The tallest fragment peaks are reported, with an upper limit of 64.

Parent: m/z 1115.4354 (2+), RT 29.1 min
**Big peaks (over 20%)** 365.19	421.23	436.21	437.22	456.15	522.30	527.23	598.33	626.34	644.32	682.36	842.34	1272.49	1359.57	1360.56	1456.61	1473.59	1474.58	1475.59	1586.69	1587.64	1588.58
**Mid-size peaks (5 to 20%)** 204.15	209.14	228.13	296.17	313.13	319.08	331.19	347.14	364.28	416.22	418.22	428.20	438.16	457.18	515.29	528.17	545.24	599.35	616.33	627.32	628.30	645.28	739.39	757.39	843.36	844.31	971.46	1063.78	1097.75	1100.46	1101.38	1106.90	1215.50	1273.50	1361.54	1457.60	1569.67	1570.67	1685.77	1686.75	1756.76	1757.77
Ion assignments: y2+ +GK at 204.15, y3+ +C(+57.02) at 364.28, y4+ +G at 421.23, y5+ +T at 522.30, y6+ +C(+57.02) at 682.36, y7+ +C(+57.02) at 842.34, y8+ +E at 971.46, y9+ +E at 1100.46, y10+ +D at 1215.50, y11+ +G at 1272.49, y12+ +S at 1359.57, y13+ +N at 1473.59, y14+ +I at 1586.69, y15+ +V at 1685.77, y16+ +A at 1756.76, b5+ at 545.24, b6+ +V at 644.32, b7+ +I at 757.39, y3-NH3+ at 347.14, y13-NH3+ at 1456.61, y14-NH3+ at 1569.67, b2-H2O+ at 209.14, b3-H2O+ at 296.17, b4-H2O+ at 456.15, b5-H2O+ at 527.23, b6-H2O+ at 626.34, b7-H2O+ at 739.39, a6+ at 616.33, b5-H2O+ iso1 at 528.17, b6-H2O+ iso1 at 627.32, b6+ iso1 at 645.28, y7+ iso1 at 843.36, y9+ iso1 at 1101.38, y11+ iso1 at 1273.50, y12+ iso1 at 1360.56, y13-NH3+ iso1 at 1457.60, y13+ iso1 at 1474.58, y14-NH3+ iso1 at 1570.67, y14+ iso1 at 1587.64, y15+ iso1 at 1686.75, y16+ iso1 at 1757.77
Peptide candidates:
- EPSC(+57.02)AVINSGDEEC(+57.02)C(+57.02)TGC(+57.02)GK: high
Elemental formula: C84H136N26O37S4; Mass error: +5.4 ppm; Matched intensity: 72%; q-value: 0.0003; Protein: RanBP2-type domain-containing protein (Tb10.70.1110, Q38B21); Protein positions: 272-291; Precursor neutral mass: 2228.856 Da; Stretches of unproven order: E1-C4, G19-K20

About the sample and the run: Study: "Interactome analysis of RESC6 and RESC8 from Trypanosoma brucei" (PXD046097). Species of origin: Trypanosoma brucei. Conditions of this sample: strain: procyclic form 29-13; material: mitochondrial extract; extract: streptavidin pulldown of biotinylated proteins; genotype: RESC6-TurboID, RESC14 RNAi. Protein cleavage by trypsin. For these measurements the instrument was Orbitrap Fusion Lumos and fragmentation was done by HCD. Fragment tolerance: 0.5 m/z.